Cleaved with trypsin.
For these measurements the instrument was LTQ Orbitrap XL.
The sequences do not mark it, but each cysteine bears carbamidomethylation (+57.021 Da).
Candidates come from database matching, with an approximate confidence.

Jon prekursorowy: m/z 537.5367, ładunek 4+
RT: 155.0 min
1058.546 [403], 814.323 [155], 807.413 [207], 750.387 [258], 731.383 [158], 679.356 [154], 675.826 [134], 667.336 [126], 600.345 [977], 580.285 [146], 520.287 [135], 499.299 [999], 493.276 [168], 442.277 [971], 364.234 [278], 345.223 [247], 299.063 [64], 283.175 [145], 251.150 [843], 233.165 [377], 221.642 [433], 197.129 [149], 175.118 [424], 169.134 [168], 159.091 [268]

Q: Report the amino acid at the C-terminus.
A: Arginine, symbol R.

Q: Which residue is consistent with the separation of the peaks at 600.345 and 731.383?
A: The spacing of 131.038 matches methionine (M), whose residue mass is 131.040.

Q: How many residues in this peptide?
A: Length: 20 residues.

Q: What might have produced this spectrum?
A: LHIEWAGPGKPVMMTGPAVR
Assignment confidence: very strong, 99%

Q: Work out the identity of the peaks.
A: imm W at 159.091; PV-CO internal at 169.134; y1 at 175.118; PV internal at 197.129; y4++ at 221.642; b2 at 251.150; PGK internal at 283.175; y3 at 345.223; b3 at 364.234; y4 at 442.277; b4 at 493.276; y5 at 499.299; y6 at 600.345; b5 at 679.356; y7 at 731.383; b6 at 750.387; b7 at 807.413; y10 at 1058.546